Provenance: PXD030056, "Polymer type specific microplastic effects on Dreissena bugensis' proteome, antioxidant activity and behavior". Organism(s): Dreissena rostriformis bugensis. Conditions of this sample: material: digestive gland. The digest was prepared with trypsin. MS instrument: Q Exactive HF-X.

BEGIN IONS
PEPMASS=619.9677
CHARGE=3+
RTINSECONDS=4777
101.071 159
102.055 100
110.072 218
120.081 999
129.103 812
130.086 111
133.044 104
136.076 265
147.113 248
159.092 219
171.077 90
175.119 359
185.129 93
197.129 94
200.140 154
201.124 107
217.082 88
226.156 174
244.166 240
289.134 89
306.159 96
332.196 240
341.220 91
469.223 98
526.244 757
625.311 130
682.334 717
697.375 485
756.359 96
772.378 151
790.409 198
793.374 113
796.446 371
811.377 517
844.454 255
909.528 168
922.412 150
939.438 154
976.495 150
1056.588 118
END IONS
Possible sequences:
- AKELTDNFQEGVGYMR: 0.99
Modifications: none
Formula: C80H124N22O27S
Mass error: +4.6 ppm
Measured neutral mass: 1856.881 Da
Stretches of unproven order: A1-K2, E3-N7
What each peak is:
101.07	imm. Q
102.06	imm. E
120.08	imm. F
136.08	imm. Y
175.12	y1
200.14	b2
217.08	internal TD
289.13	y2-NH3
306.16	y2
469.22	y3
526.24	y4
625.31	y5
682.33	y6
772.38	b7
793.37	y7-H2O
811.38	y7
922.41	y8-NH3
939.44	y8